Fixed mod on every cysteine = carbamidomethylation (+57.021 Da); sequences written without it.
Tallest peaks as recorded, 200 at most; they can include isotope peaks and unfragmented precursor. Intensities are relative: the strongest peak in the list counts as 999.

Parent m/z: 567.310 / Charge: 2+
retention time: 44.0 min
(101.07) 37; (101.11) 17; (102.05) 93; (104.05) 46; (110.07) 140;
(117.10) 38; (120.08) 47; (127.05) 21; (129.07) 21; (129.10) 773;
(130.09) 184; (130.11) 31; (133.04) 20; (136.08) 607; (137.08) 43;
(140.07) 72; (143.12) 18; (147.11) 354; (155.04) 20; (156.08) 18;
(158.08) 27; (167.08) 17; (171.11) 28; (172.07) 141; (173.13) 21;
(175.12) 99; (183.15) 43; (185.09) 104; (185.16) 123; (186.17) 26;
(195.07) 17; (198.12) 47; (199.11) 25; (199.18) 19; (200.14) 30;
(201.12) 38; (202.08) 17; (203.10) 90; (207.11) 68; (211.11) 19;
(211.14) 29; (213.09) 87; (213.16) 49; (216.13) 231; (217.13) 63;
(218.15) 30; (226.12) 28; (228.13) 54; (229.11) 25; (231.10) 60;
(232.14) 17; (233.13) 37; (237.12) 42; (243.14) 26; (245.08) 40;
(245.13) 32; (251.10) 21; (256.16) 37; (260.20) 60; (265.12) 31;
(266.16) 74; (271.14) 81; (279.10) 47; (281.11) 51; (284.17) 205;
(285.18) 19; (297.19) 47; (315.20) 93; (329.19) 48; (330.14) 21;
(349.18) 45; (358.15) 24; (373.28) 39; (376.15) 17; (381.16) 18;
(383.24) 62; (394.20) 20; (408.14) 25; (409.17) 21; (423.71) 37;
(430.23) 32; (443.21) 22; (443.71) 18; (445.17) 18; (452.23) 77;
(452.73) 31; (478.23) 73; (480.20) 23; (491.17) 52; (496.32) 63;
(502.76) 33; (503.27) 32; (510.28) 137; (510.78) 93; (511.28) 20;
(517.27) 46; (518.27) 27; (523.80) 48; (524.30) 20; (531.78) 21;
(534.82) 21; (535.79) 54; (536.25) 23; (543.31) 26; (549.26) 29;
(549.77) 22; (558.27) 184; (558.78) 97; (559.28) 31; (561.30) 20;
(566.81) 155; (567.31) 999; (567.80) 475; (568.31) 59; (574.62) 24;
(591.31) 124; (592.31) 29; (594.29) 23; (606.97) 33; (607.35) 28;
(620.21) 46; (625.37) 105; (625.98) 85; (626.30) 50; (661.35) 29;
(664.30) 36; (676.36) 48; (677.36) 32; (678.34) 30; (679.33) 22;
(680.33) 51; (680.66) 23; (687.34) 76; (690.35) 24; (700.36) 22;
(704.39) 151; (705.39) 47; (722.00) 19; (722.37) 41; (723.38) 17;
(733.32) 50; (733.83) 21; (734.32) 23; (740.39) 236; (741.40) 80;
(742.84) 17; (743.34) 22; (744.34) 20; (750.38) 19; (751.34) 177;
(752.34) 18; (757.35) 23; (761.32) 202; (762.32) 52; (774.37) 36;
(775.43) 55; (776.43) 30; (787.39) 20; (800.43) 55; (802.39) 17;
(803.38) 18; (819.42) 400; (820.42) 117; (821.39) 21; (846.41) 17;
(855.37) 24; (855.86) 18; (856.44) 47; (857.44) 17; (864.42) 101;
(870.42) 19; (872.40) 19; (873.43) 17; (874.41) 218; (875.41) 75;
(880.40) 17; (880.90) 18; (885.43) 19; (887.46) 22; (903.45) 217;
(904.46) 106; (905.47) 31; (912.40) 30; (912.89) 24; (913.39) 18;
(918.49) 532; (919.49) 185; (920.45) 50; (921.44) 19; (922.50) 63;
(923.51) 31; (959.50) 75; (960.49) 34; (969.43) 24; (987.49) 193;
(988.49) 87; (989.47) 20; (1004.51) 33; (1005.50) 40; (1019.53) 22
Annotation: 101.11 -> imm. K; 102.05 -> imm. E; 175.12 -> y1; 198.12 -> b2-H2O; 199.11 -> b2-NH3; 216.13 -> b2; 217.13 -> b2 iso1; 245.13 -> y2-NH3; 297.19 -> b3-H2O; 315.20 -> b3; 349.18 -> y3; 430.23 -> b4; 478.23 -> y4; 523.80 -> y9++; 543.31 -> b5; 591.31 -> y5; 592.31 -> y5 iso1; 704.39 -> y6; 705.39 -> y6 iso1; 802.39 -> y7-NH3; 819.42 -> y7; 820.42 -> y7 iso1; 918.49 -> y8; 919.49 -> y8 iso1; 959.50 -> b9; 960.49 -> b9 iso1
Ranking: {"SKVDLLESSR": "99%"}
Formula: C47H84N14O18; Monoisotopic mass: 1132.6088 Da; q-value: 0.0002; Measured neutral mass: 1132.605 Da; Order taken from the database: none
Likely interfering peptide: ETYDELVHK, charge 2, m/z 567.28; its peaks: 147.11 -> y1; 231.10 -> b2; 284.17 -> y2; 383.24 -> y3; 496.32 -> y4; 625.37 -> y5; 740.39 -> y6; 903.45 -> y7

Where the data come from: Protease for the digest: trypsin. The peptide ions were fragmented by HCD; the mass spectrometer was Orbitrap Exploris 480.